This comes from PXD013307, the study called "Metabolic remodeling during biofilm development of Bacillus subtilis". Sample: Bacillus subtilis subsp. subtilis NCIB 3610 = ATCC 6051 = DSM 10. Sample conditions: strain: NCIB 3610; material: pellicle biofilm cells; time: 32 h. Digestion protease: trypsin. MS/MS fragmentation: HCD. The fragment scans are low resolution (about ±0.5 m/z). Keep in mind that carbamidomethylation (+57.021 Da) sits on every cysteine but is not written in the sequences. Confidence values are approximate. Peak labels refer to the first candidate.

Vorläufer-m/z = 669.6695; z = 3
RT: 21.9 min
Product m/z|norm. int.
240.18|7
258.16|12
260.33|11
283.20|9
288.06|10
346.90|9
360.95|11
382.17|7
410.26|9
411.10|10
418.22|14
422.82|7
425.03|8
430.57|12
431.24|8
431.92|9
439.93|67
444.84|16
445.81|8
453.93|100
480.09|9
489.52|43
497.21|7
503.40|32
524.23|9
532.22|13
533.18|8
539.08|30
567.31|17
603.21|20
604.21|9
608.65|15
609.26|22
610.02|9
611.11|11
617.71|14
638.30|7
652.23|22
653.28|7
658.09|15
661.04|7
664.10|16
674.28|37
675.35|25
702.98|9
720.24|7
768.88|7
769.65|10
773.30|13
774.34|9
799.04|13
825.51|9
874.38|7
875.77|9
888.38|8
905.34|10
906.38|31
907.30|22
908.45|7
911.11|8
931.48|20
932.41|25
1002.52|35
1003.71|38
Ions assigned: 418.22 y4; 532.22 y5 +N; 603.21 y6 +A; 674.28 y7 +A; 773.30 y8 +V; 931.48 y10 +GT; 1002.52 y11 +A; 911.11 y19^2; 611.11 b6; 906.38 b9 +GTH; 453.93 b9^2; 503.40 b10^2 +V; 567.31 b12^2 +AG; 617.71 b13^2 +T; 702.98 b15^2 +VA; 240.18 b3-18; 888.38 b9-18; 604.21 y6 M+1; 907.30 b9 M+1
Best hit: GEATDHGTHVAGTVAANGTIK
Certainty: 0.99
Modified residues: none | Molecular formula: C83H135N27O31 | Theoretical neutral mass: 2005.9817 Da | Error: +2.5 ppm | Share of listed intensity explained: 40% | Bond coverage: 11 of 20 | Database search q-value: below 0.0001 | From protein: Minor extracellular protease Vpr (vpr, P29141) | Species: Bacillus subtilis | Measured neutral mass: 2005.987 Da